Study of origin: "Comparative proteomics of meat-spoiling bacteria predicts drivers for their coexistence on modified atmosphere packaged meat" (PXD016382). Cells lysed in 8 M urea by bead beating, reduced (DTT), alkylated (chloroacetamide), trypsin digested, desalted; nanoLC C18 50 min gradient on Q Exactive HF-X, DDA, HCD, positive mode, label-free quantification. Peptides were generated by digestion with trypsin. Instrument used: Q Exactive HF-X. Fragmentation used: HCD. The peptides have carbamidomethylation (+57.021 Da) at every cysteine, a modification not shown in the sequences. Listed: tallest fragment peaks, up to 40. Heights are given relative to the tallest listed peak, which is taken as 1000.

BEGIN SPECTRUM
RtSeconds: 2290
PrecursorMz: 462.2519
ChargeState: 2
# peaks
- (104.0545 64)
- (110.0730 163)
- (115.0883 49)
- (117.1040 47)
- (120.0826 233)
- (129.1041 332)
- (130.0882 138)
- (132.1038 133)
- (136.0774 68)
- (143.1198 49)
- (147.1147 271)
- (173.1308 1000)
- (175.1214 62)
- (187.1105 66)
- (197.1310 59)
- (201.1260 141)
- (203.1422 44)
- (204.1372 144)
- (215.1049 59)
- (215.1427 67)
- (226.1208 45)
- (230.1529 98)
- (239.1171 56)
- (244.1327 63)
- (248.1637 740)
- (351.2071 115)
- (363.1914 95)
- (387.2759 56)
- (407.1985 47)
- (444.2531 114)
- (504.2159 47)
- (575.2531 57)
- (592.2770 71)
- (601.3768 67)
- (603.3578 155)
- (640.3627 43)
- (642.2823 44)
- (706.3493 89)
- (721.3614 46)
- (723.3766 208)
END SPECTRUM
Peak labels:
* 132.1038 = y1
* 136.0774 = imm Y
* 173.1308 = a2
* 201.1260 = b2
* 203.1422 = y2
* 407.1985 = internal-DKY
* 444.2531 = b4
* 706.3493 = y6-NH3
* 721.3614 = b6
* 723.3766 = y6
Putative peptide: SIDKYNAL, probability 99%
Chemical formula: C41H66N10O14 | Mass error: +14.3 ppm | Intensity explained: 35% | Cleavages seen: 4 of 7 | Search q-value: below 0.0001 | Measured neutral mass: 922.489 Da | Order not shown by the fragments: S1-I2, D3-K4, Y5-N6